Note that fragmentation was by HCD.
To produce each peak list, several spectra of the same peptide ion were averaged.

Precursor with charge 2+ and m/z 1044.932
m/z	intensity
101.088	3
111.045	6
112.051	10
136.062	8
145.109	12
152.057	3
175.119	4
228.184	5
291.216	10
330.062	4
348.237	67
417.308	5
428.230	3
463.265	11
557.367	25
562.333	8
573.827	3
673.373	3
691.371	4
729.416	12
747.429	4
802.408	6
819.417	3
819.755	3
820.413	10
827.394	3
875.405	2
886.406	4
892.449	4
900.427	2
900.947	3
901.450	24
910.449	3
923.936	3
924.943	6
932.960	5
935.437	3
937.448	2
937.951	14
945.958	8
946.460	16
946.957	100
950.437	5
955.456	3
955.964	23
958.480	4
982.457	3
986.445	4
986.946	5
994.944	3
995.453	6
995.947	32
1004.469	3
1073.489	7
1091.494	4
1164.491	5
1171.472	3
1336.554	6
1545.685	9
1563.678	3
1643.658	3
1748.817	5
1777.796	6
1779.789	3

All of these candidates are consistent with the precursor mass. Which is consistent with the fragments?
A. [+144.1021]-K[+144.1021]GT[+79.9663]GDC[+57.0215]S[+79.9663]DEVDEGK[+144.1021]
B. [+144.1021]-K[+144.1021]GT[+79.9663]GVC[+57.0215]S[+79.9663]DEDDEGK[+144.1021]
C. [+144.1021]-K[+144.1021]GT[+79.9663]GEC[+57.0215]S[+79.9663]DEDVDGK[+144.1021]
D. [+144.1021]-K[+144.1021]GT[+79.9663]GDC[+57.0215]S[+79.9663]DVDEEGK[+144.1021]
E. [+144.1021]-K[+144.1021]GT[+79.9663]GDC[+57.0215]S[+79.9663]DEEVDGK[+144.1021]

[+144.1021]-K[+144.1021]GT[+79.9663]GDC[+57.0215]S[+79.9663]DEEVDGK[+144.1021], option E.

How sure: 99%
Assignments:
ion	m/z
y(2)	348.24
precursor-H3PO4++	995.95
b(3)-H3PO4	557.37
tag ion	145.11
b(5)-H3PO4	729.42
y(3)	463.27
y(6)	820.41
y(1)	291.22
y(4)	562.33
y(6)-H2O	802.41
y(11)-H3PO4	1336.55
y(9)-H3PO4	1164.49
b(1)	417.31
y(5)	691.37
b(12)-H3PO4	1643.66
y(8)-H3PO4	1004.47
y(7)	935.44
b(5)	827.39
b(8)-H3PO4	1171.47
y(5)-H2O	673.37